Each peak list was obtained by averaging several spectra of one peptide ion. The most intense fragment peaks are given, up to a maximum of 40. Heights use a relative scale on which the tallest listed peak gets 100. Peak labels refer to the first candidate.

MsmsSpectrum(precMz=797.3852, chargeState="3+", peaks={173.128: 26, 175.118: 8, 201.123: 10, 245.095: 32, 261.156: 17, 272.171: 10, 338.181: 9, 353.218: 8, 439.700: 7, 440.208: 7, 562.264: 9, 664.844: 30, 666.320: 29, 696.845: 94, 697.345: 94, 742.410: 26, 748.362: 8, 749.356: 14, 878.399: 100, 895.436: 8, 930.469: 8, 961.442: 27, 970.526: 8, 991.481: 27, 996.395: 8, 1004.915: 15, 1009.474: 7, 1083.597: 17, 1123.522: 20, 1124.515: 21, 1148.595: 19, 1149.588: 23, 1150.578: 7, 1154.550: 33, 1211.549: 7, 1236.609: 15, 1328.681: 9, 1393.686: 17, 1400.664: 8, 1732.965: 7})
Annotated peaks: y1+ +R at 175.118; y2+ +Y at 338.181; y5+ +AQE at 666.320; y7+ +PD at 878.399; y7++ at 439.700; y8+ +I at 991.481; y9+ +Y at 1154.550; b6+ at 748.362; b7+ +F at 895.436; b8+ +N at 1009.474; b9+ +N at 1123.522; b9++ at 562.264; b10+ +L at 1236.609; y7++ isotope at 440.208; b9+ isotope at 1124.515
Plausible peptides:
- ERAEYVFNNLYIPDAQEYR | 0.99
Mods: none
Share of listed intensity explained: 36%
Bond coverage: 10 of 18
Protein: ABC transporter ATP-binding/permease protein YojI (yojI, P33941)

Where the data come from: Sample from Escherichia coli. The fragments were produced by HCD.